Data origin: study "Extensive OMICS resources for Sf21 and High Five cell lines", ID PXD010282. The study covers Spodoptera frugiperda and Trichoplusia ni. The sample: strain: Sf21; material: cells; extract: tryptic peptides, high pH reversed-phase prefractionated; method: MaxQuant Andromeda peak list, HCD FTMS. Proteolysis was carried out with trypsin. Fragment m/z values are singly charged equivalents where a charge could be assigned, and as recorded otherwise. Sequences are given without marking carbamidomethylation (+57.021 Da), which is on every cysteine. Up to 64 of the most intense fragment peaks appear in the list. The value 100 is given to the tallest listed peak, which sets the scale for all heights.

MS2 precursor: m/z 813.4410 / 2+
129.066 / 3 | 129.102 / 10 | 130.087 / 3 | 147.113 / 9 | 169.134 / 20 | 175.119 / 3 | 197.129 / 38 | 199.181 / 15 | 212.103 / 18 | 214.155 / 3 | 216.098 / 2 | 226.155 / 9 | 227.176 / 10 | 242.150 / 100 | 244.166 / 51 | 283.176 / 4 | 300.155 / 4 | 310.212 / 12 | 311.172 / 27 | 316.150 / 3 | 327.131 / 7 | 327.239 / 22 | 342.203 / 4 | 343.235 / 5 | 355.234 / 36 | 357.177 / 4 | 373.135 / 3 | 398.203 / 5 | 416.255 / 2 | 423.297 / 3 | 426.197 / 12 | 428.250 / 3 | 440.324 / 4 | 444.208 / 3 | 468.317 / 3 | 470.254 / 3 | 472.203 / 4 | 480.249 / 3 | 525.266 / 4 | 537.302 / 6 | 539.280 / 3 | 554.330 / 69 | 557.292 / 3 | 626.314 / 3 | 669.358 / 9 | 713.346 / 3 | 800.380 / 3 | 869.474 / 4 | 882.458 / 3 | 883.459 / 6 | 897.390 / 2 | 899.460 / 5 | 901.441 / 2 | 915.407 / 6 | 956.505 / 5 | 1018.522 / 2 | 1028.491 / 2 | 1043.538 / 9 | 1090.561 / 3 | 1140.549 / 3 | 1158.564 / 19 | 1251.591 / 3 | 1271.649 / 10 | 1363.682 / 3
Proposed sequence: GALLIDSSTVDPNVPK
P(correct): 0.99
Close rivals: none found
PTMs: none
Elemental formula: C71H120N18O25
Precursor neutral mass: 1624.867 Da
Order not fixed by the main ion series: G1-A2, T9-V10, P12-N13
Interpreted peaks:
147.113  y1+ +K
244.166  y2+ +P
343.235  y3+ +V
554.330  y5+ +PN
669.358  y6+ +D
869.474  y8+ +TV
956.505  y9+ +S
1043.538  y10+ +S
1158.564  y11+ +D
1271.649  y12+ +I
129.066  b2+ +GA
242.150  b3+ +L
355.234  b4+ +L
468.317  b5+ +I
129.102  y1-H2O+
130.087  y1-NH3+
226.155  y2-H2O+
537.302  y5-NH3+
1140.549  y11-H2O+
214.155  a3+
327.239  a4+
440.324  a5+
169.134  int(VP-CO)
197.129  int(VP)
199.181  int(LL-CO)
212.103  int(PN)
227.176  int(LL)
311.172  int(PNV)
316.150  int(IDS)
327.131  int(DPN)
342.203  int(LID)
426.197  int(VDPN)